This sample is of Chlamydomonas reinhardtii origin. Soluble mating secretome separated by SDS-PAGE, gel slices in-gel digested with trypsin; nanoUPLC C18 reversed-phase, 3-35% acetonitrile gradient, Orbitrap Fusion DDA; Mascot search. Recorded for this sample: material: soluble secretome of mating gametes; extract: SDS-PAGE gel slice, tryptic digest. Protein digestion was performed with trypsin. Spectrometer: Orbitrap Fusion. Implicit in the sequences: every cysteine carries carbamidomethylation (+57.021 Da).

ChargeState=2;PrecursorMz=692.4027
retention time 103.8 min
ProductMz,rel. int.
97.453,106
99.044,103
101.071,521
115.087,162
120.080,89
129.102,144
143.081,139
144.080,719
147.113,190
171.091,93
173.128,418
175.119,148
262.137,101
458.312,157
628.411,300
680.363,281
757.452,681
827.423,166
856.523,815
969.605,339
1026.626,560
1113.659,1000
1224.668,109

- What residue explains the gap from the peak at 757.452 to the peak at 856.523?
  The residue matching the gap of 99.071 is valine (V), residue mass 99.068.

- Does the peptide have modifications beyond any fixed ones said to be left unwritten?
  None.

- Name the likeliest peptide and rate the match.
  AAQSGLVEAVAVLR (prob. 0.99)

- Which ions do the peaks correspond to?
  [(101.071, "imm Q"), (115.087, "a2"), (143.081, "b2"), (175.119, "y1"), (458.312, "y4"), (628.411, "y6"), (757.452, "y7"), (827.423, "b9"), (856.523, "y8"), (969.605, "y9"), (1026.626, "y10"), (1113.659, "y11")]

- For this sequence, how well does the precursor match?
  A theoretical m/z of 692.4014 puts the error at +1.9 ppm.

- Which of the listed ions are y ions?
  y1, y4, y6, y7, y8, y9, y10 and y11.